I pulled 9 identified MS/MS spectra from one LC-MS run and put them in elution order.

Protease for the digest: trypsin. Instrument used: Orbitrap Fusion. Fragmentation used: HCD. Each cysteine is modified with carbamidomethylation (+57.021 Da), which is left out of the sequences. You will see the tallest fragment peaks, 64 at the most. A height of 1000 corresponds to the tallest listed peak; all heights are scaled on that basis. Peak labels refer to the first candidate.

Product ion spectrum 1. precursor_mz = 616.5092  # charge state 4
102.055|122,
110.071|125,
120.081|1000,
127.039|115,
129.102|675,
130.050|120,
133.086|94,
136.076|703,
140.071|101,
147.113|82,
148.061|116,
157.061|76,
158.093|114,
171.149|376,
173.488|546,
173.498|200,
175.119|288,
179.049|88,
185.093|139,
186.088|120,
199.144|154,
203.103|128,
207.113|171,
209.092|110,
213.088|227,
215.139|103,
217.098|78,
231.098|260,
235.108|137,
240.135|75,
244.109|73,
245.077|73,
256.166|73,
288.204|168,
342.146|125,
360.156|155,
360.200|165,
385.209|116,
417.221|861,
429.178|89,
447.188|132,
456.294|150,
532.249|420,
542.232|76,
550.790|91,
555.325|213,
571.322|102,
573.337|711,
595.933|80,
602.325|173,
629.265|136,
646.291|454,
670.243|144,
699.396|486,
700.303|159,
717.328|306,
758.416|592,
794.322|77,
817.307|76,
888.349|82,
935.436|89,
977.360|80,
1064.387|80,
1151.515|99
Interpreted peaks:
* 120.081 = immonium F
* 417.221 = y4
* 136.076 = immonium Y
* 646.291 = y6
* 532.249 = y5
* 717.328 = y7
* 175.119 = y1
* 231.098 = b2
* 213.088 = b2-H2O
* 207.113 = FS-CO internal
* 360.200 = y3
* 700.303 = y7-NH3
* 360.156 = b3-H2O
* 235.108 = FS internal
* 629.265 = y6-NH3
* 447.188 = b4-H2O
* 203.103 = a2
* 110.071 = immonium H
* 102.055 = a1
* 186.088 = AN internal
* 158.093 = y1-NH3
* 1151.515 = y11
* 935.436 = y9
* 217.098 = FS-H2O internal
* 794.322 = y16-NH3 2+
Candidate: ETFSSSGYGGSDHTDFAANDGGQR
Posterior probability: 90%

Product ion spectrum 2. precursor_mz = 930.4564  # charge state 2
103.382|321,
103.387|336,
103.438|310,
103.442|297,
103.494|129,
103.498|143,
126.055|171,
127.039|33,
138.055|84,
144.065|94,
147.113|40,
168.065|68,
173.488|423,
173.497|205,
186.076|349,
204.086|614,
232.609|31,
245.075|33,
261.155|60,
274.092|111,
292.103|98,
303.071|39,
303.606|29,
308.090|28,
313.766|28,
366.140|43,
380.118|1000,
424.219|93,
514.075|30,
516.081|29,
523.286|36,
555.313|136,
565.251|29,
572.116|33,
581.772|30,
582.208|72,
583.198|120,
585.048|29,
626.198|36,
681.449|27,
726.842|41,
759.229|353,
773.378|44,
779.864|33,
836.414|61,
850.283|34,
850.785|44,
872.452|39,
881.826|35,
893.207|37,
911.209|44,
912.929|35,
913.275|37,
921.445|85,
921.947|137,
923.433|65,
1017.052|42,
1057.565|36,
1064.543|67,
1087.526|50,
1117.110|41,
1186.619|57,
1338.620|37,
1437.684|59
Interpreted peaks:
* 921.947 = prec-NH3 2+
* 424.219 = y3
* 921.445 = prec-H2O 2+
* 836.414 = y14 2+
* 261.155 = y2
* 1186.619 = y10
* 1087.526 = b10
* 773.378 = y6
* 147.113 = y1
* 872.452 = y7
* 1057.565 = y9
* 523.286 = y4
* 779.864 = y13 2+
Candidate: TSLNEEEGKVSYVYNK
Posterior probability: 90%

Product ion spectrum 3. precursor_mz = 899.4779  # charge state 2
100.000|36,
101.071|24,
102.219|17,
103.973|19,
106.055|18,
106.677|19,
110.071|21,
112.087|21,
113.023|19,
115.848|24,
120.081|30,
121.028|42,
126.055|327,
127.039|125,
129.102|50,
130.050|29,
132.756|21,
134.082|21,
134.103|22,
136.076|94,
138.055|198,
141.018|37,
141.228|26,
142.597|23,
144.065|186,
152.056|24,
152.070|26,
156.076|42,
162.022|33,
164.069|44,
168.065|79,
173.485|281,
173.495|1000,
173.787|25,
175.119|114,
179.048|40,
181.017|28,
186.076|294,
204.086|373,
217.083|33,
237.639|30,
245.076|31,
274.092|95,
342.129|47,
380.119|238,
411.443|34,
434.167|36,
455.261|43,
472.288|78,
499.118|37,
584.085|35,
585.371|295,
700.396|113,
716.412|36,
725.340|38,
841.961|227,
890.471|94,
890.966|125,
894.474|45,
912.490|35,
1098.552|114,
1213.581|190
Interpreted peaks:
* 585.371 = y5
* 841.961 = y15 2+
* 1213.581 = b11
* 890.966 = prec-NH3 2+
* 175.119 = y1
* 1098.552 = b10
* 700.396 = y6
* 890.471 = prec-H2O 2+
* 472.288 = y4
* 894.474 = y8-H2O
* 455.261 = y4-NH3
* 217.083 = b2
* 101.071 = immonium Q
* 112.087 = immonium R-NH3
Candidate: DTQLGSRKPDDLPLSR
Posterior probability: 90%

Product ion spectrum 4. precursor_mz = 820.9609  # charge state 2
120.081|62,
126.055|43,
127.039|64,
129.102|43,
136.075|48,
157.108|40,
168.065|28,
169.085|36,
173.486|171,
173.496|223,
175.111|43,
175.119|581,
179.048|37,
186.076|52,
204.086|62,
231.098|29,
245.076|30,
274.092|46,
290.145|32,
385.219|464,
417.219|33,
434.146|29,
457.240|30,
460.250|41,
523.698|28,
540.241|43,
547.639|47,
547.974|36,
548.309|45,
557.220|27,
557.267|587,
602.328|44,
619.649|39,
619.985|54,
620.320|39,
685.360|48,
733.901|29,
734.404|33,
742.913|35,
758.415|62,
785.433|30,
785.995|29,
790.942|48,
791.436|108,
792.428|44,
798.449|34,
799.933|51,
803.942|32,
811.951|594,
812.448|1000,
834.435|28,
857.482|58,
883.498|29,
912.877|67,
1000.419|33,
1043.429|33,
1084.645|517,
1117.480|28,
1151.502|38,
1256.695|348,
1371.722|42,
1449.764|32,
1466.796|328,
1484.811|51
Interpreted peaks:
* 812.448 = prec-NH3 2+
* 811.951 = prec-H2O 2+
* 557.267 = b5
* 175.119 = y1
* 1084.645 = y10
* 385.219 = b3
* 1256.695 = y12
* 1466.796 = b14
* 758.415 = y7
* 857.482 = y8
* 1484.811 = y14
* 685.360 = b6
* 602.328 = y5
* 540.241 = b5-NH3
* 1371.722 = y13
* 157.108 = y1-H2O
* 742.913 = y14 2+
* 734.404 = b14 2+ isotope
* 1449.764 = b14-NH3
* 290.145 = y2
* 457.240 = y4-NH3
* 733.901 = b14 2+
* 883.498 = b8
Candidate: RIDGDKVVGVQLADR
Posterior probability: 99%

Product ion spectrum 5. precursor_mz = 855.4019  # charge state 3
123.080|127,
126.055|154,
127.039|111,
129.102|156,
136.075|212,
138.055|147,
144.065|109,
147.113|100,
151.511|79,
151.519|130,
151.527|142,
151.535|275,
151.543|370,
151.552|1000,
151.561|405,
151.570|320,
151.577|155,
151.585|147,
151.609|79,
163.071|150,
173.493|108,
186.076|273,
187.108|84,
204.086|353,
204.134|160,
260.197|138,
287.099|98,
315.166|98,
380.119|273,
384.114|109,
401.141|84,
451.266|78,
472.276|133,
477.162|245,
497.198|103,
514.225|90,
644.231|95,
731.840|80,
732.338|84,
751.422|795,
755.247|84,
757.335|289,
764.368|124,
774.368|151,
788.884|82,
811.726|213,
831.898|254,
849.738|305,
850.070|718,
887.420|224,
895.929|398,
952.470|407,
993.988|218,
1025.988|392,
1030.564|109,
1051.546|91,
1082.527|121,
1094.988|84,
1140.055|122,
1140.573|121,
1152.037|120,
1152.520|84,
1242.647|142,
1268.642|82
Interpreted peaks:
* 952.470 = y17 2+
* 895.929 = y16 2+
* 1025.988 = y18 2+
* 831.898 = y15 2+
* 993.988 = y18-CH4SO 2+
* 204.134 = y2
* 129.102 = y1-H2O
* 1082.527 = y19 2+
* 384.114 = b4-NH3
* 497.198 = b5-NH3
* 147.113 = y1
* 287.099 = b3
* 315.166 = y3-H2O
* 644.231 = b6-NH3
* 514.225 = b5
* 732.338 = y13 2+ isotope
* 187.108 = y2-NH3
* 401.141 = b4
* 731.840 = y13 2+
Candidate: DGNNLM(ox)IQSLNADRTSLNEEEGK
Posterior probability: 90%

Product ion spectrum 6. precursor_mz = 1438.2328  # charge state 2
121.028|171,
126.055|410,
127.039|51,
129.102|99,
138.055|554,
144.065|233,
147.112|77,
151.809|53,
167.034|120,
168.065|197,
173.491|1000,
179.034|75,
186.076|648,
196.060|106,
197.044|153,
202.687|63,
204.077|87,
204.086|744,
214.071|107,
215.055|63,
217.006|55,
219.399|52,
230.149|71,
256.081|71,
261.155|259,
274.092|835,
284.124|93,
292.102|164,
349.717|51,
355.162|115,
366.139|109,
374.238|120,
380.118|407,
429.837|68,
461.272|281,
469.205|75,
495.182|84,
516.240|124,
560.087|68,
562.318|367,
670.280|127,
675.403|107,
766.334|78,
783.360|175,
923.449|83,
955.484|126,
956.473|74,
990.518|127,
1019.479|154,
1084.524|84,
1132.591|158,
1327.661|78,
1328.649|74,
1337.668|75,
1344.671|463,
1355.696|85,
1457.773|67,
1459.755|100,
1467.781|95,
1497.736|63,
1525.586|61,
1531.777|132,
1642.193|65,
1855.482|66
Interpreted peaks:
* 1344.671 = y14
* 562.318 = y6
* 461.272 = y5
* 261.155 = y3
* 1132.591 = y12
* 1019.479 = b10
* 1531.777 = b15
* 990.518 = y10
* 955.484 = b10-CH4SO
* 516.240 = b5
* 374.238 = y4
* 355.162 = PDAA internal
* 675.403 = y7
* 129.102 = y1-H2O
* 1467.781 = b15-CH4SO
* 284.124 = PDA internal
* 147.112 = y1
* 469.205 = PDAAN internal
* 230.149 = b2
Candidate: TKNGDSGM(ox)LVNTALLPDAANSNITSIGGK
Posterior probability: 90%

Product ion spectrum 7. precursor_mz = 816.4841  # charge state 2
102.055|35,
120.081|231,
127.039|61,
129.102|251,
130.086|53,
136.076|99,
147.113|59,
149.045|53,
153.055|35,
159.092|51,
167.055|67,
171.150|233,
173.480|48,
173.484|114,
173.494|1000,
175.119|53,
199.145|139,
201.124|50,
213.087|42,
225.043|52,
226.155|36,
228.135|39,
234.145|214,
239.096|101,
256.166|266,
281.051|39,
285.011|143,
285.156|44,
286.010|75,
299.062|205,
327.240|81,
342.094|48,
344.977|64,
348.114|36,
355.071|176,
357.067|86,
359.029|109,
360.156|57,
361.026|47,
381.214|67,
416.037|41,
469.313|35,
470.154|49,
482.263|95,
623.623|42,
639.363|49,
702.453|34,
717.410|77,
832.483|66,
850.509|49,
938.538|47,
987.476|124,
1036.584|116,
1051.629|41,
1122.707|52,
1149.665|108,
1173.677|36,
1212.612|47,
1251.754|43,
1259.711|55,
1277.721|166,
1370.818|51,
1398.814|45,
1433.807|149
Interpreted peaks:
* 256.166 = b3
* 129.102 = y1-H2O
* 171.150 = a2
* 120.081 = immonium F
* 234.145 = y2
* 1277.721 = y11
* 1433.807 = y13
* 199.145 = b2
* 1036.584 = y9
* 1149.665 = y10
* 482.263 = y4
* 717.410 = y13 2+
* 381.214 = y3
* 147.113 = y1
* 1259.711 = y11-H2O
* 130.086 = y1-NH3
* 1370.818 = a13
* 639.363 = y11 2+
* 850.509 = y7
* 938.538 = b9
* 1398.814 = b13
* 285.156 = GVQ internal
* 1251.754 = b12
* 1051.629 = b10
Candidate: VVGVQLADRIVTFSK
Posterior probability: 99%

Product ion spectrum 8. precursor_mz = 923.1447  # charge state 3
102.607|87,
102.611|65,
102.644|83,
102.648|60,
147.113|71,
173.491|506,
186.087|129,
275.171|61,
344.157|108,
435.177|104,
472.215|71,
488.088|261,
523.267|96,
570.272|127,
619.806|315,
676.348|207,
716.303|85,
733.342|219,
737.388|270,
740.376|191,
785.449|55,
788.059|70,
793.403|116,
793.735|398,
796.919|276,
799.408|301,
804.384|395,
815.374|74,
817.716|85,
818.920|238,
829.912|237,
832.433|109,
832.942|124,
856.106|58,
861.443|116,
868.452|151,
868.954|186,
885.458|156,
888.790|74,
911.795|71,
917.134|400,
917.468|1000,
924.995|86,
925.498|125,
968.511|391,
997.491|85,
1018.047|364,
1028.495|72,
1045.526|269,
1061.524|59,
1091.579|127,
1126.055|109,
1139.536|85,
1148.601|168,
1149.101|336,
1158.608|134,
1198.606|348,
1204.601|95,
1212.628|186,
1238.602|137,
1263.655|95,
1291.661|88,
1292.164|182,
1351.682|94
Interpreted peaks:
* 917.468 = prec-NH3 3+
* 917.134 = prec-H2O 3+
* 968.511 = y17 2+
* 1018.047 = y18 2+
* 1149.101 = y20 2+ isotope
* 737.388 = y13 2+
* 818.920 = y14 2+
* 1212.628 = y21 2+
* 868.954 = y15 2+ isotope
* 1292.164 = y23 2+ isotope
* 1148.601 = y20 2+
* 868.452 = y15 2+
* 186.087 = b2
* 1091.579 = y19 2+
* 925.498 = y16 2+ isotope
* 861.443 = y23 3+
* 344.157 = b4
* 1291.661 = y23 2+
* 924.995 = y16 2+
* 716.303 = b7-NH3
* 815.374 = b8-NH3
* 472.215 = b5
* 785.449 = y7
Candidate: NAGTQNFVSIVYPYDGQKAPEISIR
Posterior probability: 90%

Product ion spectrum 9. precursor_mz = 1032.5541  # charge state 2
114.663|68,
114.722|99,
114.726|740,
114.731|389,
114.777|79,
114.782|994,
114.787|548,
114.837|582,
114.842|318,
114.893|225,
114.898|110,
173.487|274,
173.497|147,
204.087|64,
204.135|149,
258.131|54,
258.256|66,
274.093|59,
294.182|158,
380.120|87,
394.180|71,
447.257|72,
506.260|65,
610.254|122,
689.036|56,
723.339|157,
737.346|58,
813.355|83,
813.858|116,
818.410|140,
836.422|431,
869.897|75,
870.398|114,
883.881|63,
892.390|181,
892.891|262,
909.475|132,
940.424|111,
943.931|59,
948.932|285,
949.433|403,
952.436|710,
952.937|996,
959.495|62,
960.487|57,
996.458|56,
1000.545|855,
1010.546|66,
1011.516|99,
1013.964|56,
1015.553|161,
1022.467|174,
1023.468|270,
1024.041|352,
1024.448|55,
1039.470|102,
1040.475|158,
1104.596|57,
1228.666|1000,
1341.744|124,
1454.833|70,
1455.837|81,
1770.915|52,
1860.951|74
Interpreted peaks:
* 1228.666 = y11
* 1000.545 = prec-CH4SO 2+
* 836.422 = b7
* 1024.041 = prec-NH3 2+
* 723.339 = b6
* 204.135 = y2
* 818.410 = b7-H2O
* 909.475 = y16 2+
* 1341.744 = y12
* 610.254 = b5
* 1455.837 = y13 isotope
* 1860.951 = b16
* 447.257 = y4
* 394.180 = b3
* 1454.833 = y13
* 959.495 = b17 2+
Candidate: FVM(ox)TDLLPGTWQVLKDGK
Posterior probability: 90%
Probably co-isolated: VPAAM(ox)IVFDKVVASNPDFK (2+, m/z 1032.55): y2 294.182, y4 506.260, b9 960.487, y10 1104.596, b17 1770.915